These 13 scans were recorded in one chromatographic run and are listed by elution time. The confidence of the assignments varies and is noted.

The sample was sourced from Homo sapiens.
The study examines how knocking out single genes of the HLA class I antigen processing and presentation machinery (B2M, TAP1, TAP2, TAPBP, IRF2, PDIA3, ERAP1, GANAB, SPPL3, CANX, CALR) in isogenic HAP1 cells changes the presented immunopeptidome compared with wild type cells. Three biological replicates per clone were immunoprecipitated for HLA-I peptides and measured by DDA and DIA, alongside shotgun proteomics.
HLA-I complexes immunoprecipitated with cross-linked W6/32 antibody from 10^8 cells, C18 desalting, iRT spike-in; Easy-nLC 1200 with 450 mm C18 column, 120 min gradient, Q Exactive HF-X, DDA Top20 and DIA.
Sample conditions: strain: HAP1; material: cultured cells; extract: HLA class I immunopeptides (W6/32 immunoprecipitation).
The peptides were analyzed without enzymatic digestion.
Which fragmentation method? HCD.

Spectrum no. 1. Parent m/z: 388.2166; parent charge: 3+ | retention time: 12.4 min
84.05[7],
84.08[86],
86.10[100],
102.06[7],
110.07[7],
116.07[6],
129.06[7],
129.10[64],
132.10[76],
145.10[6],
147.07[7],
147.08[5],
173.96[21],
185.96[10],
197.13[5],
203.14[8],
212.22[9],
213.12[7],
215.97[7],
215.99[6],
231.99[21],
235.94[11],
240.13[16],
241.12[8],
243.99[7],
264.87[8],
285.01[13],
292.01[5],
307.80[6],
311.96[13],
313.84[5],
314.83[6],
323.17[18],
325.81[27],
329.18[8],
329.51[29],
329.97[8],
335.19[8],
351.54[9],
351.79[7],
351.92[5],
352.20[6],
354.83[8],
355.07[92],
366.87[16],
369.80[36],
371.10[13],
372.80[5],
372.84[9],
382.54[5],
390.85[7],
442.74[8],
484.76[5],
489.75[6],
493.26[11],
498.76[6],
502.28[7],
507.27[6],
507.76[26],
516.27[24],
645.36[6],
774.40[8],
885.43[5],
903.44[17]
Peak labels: 86.10: L/I immonium, 84.08: K-NH3 immonium, 132.10: y1, 507.76: b9-NH3++, 516.27: b9++, 240.13: b2-H2O, 241.12: b2-NH3, 203.14: y2, 84.05: E-H2O immonium, 102.06: E immonium, 507.27: b9-H2O++, 382.54: p-NH3+++
First choice: KEEKEKSTAL (tentative, 60%)
Observed mass: 1161.628 Da

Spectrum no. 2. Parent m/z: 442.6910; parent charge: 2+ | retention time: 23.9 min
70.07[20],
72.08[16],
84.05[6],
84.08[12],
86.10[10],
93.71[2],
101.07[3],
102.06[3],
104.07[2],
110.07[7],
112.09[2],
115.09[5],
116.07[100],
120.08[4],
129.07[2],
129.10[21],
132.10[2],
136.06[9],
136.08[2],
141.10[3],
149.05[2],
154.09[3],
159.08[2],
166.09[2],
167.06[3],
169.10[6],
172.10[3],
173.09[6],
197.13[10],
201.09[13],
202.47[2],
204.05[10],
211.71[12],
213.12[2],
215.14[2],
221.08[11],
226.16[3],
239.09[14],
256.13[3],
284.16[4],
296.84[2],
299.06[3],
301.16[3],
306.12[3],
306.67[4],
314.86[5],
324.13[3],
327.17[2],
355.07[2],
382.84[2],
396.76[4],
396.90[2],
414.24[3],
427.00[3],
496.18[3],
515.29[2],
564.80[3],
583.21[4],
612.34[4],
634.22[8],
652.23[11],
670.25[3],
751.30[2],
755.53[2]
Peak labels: 116.07: y1, 70.07: P immonium, 72.08: V immonium, 652.23: b7-H2O, 197.13: y2-H2O, 110.07: H immonium, 84.05: E-H2O immonium, 583.21: b6, 284.16: y3-H2O, 324.13: b3, 496.18: b5, 306.12: b3-H2O, 102.06: E immonium, 670.25: b7, 215.14: y2, 751.30: b8-H2O, 159.08: a2
First choice: GEHGDSSVP (confident, 99%)
Observed mass: 883.367 Da

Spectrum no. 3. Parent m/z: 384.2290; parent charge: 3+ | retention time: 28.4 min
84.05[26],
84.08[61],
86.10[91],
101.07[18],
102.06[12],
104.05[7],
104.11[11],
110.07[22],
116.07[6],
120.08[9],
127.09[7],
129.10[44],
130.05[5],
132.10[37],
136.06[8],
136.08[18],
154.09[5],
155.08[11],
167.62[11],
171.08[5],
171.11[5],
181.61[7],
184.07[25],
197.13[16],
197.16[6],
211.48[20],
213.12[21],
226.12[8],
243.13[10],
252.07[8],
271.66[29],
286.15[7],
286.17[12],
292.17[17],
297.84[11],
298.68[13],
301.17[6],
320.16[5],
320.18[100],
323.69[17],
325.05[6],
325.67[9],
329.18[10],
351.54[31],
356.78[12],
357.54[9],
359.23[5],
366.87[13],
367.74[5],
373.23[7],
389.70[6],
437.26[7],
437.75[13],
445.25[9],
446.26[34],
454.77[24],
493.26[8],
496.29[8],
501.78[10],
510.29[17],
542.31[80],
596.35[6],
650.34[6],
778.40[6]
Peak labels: 86.10: L/I immonium, 84.08: K-NH3 immonium, 132.10: y1, 446.26: b7++, 84.05: E-H2O immonium, 110.07: H immonium, 101.07: Q immonium, 510.29: b8++, 323.69: b5-NH3++, 437.75: b7-NH3++, 102.06: E immonium, 501.78: b8-NH3++, 243.13: y2-NH3, 437.26: b7-H2O++, 181.61: b3-NH3++, 373.23: b6-NH3++
First choice: KLHQRVEQL (fairly confident, 90%)
From protein: CCAAT/enhancer-binding protein delta (CEBPD, P49716) | Location: 232-240 | Species: Homo sapiens | Observed mass: 1149.665 Da

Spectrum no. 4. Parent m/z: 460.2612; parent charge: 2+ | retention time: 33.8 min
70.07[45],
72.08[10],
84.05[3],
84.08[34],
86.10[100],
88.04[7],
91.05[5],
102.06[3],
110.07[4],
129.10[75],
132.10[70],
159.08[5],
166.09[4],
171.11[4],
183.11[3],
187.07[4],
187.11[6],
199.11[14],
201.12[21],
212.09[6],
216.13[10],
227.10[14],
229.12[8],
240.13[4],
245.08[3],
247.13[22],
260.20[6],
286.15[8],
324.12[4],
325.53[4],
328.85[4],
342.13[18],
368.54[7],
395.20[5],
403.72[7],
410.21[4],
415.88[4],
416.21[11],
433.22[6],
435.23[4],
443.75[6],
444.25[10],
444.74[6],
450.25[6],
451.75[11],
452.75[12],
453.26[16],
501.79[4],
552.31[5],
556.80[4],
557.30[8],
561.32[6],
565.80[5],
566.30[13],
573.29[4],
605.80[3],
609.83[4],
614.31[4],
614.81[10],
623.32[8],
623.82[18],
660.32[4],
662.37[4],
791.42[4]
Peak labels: 86.10: L/I immonium, 132.10: y1, 84.08: K-NH3 immonium, 451.75: p-NH3++, 72.08: V immonium, 88.04: D immonium, 260.20: y2, 660.32: b6, 662.37: y6, 240.13: b2-H2O, 791.42: y7, 573.29: b5, 102.06: E immonium, 84.05: E-H2O immonium
First choice: KEDVTSKL (doubtful, 35%); or KSVEESKI (doubtful, 30%); or KEDLSSKI (doubtful, 25%)
Observed mass: 918.508 Da

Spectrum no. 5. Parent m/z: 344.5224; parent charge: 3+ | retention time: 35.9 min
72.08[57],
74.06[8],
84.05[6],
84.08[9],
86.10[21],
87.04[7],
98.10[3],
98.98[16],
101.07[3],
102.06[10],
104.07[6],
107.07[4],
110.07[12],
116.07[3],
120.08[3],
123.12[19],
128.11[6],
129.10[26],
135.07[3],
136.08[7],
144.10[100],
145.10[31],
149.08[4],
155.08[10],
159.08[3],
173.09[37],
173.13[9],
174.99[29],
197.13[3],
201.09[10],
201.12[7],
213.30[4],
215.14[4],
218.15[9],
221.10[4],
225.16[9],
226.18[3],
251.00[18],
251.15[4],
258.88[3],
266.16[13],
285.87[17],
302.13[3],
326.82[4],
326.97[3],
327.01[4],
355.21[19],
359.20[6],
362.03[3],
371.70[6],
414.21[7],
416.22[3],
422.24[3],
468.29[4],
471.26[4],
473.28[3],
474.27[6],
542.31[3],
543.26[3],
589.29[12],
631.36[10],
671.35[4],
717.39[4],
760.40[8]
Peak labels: 72.08: V immonium, 86.10: L/I immonium, 355.21: y3, 110.07: H immonium, 631.36: y5, 102.06: E immonium, 84.08: K-NH3 immonium, 173.13: a2, 218.15: y2, 74.06: T immonium, 760.40: y6, 201.12: b2, 136.08: Y immonium, 414.21: int YIH, 371.70: y6-H2O++, 84.05: E-H2O immonium, 468.29: y4, 543.26: int EYIH, 302.13: int TAE, 416.22: y7++, 542.31: int YIHK
First choice: VTAEYIHKA (confident, 99%)
From protein: Ankycorbin (RAI14, Q9P0K7) | Location: 671-679 | Species: Homo sapiens | Observed mass: 1030.545 Da

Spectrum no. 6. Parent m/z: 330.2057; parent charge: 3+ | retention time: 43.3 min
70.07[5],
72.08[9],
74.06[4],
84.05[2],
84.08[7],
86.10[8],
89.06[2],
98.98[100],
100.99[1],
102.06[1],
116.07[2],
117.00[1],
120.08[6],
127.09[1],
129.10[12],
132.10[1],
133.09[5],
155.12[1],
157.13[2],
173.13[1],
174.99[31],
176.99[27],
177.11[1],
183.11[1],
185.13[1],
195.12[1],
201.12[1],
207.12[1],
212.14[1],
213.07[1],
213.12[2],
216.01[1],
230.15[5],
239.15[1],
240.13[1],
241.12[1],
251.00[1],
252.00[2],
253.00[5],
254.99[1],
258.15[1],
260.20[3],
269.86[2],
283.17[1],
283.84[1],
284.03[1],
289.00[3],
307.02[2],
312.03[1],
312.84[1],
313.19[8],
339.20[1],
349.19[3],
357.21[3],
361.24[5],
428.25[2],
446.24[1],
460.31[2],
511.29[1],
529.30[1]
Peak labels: 72.08: V immonium, 86.10: L/I immonium, 84.08: K-NH3 immonium, 230.15: a2, 361.24: y3, 74.06: T immonium, 260.20: y2, 357.21: b3, 428.25: b4, 84.05: E-H2O immonium, 460.31: y4, 132.10: y1, 240.13: b2-H2O, 511.29: b5-H2O, 241.12: b2-NH3, 339.20: b3-H2O, 258.15: b2, 529.30: b5, 102.06: E immonium
First choice: KEVATVTKL (confident, 99%)
From protein: DNA-directed RNA polymerase III subunit RPC5 (POLR3E, Q9NVU0) | Location: 369-377 | Species: Homo sapiens | Observed mass: 987.595 Da

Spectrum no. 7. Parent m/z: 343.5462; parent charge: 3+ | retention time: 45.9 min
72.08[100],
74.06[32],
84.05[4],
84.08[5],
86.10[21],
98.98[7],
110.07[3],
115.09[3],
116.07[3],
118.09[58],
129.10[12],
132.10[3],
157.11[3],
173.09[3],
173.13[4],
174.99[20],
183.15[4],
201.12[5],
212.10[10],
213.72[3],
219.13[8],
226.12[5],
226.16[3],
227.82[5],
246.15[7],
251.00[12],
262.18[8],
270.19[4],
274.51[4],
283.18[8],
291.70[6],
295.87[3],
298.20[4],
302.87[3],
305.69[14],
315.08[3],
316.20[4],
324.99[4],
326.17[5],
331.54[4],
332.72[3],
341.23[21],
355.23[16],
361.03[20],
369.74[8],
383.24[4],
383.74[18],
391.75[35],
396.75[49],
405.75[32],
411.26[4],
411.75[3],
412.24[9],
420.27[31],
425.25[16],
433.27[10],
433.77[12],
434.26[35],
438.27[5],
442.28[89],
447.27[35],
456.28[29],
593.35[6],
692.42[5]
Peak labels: 72.08: V immonium, 118.09: y1, 396.75: b7-H2O++, 447.27: b8-H2O++, 74.06: T immonium, 405.75: b7++, 456.28: b8++, 86.10: L/I immonium, 355.23: b6++, 305.69: b5++, 219.13: y2, 262.18: b4++, 593.35: b5-NH3, 201.12: y2-H2O, 692.42: b6-NH3, 270.19: b2
First choice: RLPRSVTTV (confident, 99%)
From protein: Pre-mRNA-processing-splicing factor 8 (PRPF8, Q6P2Q9) | Location: 1160-1168 | Species: Homo sapiens | Observed mass: 1027.617 Da

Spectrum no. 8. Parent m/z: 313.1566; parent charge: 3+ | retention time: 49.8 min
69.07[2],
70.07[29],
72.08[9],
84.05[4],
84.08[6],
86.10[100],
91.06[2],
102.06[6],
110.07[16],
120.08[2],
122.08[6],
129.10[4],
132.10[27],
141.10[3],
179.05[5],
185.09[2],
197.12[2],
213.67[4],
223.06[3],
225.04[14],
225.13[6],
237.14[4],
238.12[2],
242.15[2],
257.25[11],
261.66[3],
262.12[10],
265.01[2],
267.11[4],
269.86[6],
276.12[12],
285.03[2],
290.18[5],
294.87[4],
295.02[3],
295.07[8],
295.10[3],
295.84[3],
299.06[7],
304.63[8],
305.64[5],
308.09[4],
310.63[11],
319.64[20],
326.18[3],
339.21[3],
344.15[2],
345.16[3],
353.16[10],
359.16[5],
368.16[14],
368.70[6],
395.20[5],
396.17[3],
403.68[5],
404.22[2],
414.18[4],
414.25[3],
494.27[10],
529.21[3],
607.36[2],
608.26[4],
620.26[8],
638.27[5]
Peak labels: 86.10: L/I immonium, 70.07: P immonium, 132.10: y1, 319.64: b5++, 110.07: H immonium, 368.16: b6++, 276.12: b4++, 310.63: b5-H2O++, 620.26: b5-H2O, 102.06: E immonium, 638.27: b5, 403.68: b7++, 359.16: b6-H2O++, 414.18: b3, 267.11: b2, 84.05: E-H2O immonium, 396.17: b3-H2O, 120.08: F immonium, 185.09: int SP
First choice: HEFHSPAL (confident, 99%)
Observed mass: 936.448 Da

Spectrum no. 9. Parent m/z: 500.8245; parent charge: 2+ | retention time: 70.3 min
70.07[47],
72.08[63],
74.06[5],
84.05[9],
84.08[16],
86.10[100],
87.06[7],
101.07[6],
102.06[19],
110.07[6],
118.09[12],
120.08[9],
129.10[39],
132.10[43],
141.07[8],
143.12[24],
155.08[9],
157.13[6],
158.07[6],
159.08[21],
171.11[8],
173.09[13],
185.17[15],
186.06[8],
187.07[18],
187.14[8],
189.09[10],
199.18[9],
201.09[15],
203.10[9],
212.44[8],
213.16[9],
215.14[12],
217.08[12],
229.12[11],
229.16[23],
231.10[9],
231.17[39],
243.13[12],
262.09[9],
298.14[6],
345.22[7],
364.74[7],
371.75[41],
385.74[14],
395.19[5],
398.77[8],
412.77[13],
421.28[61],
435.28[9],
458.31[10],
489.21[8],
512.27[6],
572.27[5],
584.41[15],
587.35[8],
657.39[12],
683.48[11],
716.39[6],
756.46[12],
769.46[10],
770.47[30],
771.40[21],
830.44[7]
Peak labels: 86.10: L/I immonium, 72.08: V immonium, 132.10: y1, 231.17: y2, 770.47: b7, 159.08: a2, 102.06: E immonium, 187.07: b2, 84.08: K-NH3 immonium, 385.74: b7++, 657.39: b6, 435.28: b8++, 84.05: E-H2O immonium, 213.16: y2-H2O, 298.14: b3-NH3, 74.06: T immonium
First choice: GEKKTLIVL (leaning, 75%); or TLKNSLIVI (doubtful, 15%)
Observed mass: 999.634 Da

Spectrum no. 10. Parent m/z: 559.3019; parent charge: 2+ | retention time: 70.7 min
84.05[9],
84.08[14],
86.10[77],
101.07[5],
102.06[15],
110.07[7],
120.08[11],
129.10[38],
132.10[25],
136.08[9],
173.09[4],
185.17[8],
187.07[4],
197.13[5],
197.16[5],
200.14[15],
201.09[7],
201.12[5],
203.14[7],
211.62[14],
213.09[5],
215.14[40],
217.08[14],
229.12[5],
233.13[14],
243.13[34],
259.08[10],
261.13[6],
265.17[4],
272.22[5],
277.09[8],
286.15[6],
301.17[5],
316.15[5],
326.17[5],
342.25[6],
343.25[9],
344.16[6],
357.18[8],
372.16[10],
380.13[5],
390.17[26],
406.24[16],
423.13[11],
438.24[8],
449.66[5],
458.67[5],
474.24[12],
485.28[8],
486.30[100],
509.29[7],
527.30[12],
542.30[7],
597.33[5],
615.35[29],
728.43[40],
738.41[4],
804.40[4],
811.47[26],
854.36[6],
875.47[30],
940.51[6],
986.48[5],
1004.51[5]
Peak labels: 486.30: y4, 86.10: L/I immonium, 728.43: y6, 215.14: a2, 243.13: b2, 875.47: y7, 615.35: y5, 390.17: b3, 811.47: y7-CH4SO, 132.10: y1, 406.24: y7-CH4SO++, 102.06: E immonium, 233.13: int M(ox)I-CO, 527.30: p-CH4SO++, 259.08: int EM(ox)-H2O, 372.16: b3-H2O, 84.05: E-H2O immonium, 277.09: int EM(ox), 438.24: y7++, 261.13: int M(ox)I, 940.51: y8-CH4SO, 326.17: b3-CH4SO, 597.33: y5-H2O, 1004.51: y8
First choice: LEM(ox)IEPRTL (confident, 99%)
From protein: Small ribosomal subunit protein uS9 (RPS16, P62249) | Location: 39-47 | Species: Homo sapiens | Observed mass: 1116.589 Da

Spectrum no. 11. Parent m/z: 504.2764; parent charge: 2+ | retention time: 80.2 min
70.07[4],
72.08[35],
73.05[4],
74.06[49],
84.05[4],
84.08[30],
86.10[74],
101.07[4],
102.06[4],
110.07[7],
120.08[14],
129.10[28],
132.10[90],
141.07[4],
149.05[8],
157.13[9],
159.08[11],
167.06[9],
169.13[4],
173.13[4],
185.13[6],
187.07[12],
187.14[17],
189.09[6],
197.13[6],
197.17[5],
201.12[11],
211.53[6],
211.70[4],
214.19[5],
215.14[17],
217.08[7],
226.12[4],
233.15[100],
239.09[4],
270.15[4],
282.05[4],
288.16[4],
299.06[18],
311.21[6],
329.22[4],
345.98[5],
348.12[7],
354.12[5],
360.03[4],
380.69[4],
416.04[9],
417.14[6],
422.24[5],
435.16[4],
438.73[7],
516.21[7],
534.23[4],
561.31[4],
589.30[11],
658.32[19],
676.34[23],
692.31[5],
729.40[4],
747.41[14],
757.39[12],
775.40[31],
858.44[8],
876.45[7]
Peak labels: 233.15: y2, 132.10: y1, 86.10: L/I immonium, 74.06: T immonium, 72.08: V immonium, 775.40: b7, 84.08: K-NH3 immonium, 676.34: b6, 658.32: b6-H2O, 215.14: y2-H2O, 747.41: a7, 757.39: b7-H2O, 201.12: int LS, 589.30: b5, 858.44: b8-H2O, 438.73: b8++, 217.08: int SE, 876.45: b8, 348.12: int SEM, 311.21: b3-H2O, 189.09: int SE-CO, 214.19: a2, 84.05: E-H2O immonium, 102.06: E immonium, 329.22: b3, 173.13: int LS-CO, 270.15: int SVT-H2O, 561.31: a5, 288.16: int SVT, 435.16: int SEMS
First choice: KLSEMSVTL (confident, 99%)
From protein: Kinesin-like protein KIF1A (KIF1A, Q12756) | Location: 1480-1488 | Species: Homo sapiens | Observed mass: 1006.538 Da

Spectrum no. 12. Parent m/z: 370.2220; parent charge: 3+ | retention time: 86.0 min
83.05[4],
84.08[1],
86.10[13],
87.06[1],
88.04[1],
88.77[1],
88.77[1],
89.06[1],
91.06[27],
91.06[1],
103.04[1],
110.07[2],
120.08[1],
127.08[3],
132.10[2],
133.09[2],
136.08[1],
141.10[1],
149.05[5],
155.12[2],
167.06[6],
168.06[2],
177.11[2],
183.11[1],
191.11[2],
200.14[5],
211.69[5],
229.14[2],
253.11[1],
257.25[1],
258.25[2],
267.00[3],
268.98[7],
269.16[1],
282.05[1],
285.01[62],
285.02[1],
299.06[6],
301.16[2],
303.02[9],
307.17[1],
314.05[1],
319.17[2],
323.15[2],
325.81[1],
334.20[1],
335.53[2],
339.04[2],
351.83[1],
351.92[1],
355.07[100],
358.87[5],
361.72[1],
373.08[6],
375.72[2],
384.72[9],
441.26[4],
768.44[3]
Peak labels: 86.10: L/I immonium, 384.72: y6++, 200.14: a2, 441.26: y7++, 768.44: y6, 110.07: H immonium, 375.72: y6-H2O++, 132.10: y1, 334.20: y5++, 87.06: a1, 269.16: y2
First choice: NLLTERIHL (fairly confident, 90%)
From protein: Gamma-glutamylcyclotransferase (GGCT, O75223) | Location: 25-33 | Species: Homo sapiens | Observed mass: 1107.644 Da

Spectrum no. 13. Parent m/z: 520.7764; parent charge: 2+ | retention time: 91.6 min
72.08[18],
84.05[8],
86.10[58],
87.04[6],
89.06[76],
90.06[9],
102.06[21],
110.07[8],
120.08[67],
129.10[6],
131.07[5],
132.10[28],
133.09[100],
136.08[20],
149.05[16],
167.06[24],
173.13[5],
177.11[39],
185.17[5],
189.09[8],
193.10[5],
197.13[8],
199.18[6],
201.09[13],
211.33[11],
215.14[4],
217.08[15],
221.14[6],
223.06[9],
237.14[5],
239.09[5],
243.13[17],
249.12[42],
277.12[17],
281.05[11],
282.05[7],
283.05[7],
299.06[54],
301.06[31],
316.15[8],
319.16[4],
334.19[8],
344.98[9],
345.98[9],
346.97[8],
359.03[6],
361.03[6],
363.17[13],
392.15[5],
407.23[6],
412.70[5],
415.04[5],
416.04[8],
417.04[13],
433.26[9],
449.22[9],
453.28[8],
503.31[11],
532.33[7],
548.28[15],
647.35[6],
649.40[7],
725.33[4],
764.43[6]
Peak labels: 120.08: F immonium, 249.12: a2, 102.06: E immonium, 72.08: V immonium, 277.12: b2, 363.17: b6++, 449.22: int DPVH, 433.26: int PVHV, 84.05: E-H2O immonium, 453.28: y4, 334.19: int PVH, 110.07: H immonium, 532.33: int PVHVV, 649.40: y6, 764.43: y7, 412.70: b7++, 392.15: b3, 725.33: b6
First choice: FEDPVHVVV (confident, 99%)
From protein: Protein transport protein Sec61 subunit alpha isoform 2 (SEC61A2, Q9H9S3) | Location: 355-363 | Species: Homo sapiens | Observed mass: 1039.538 Da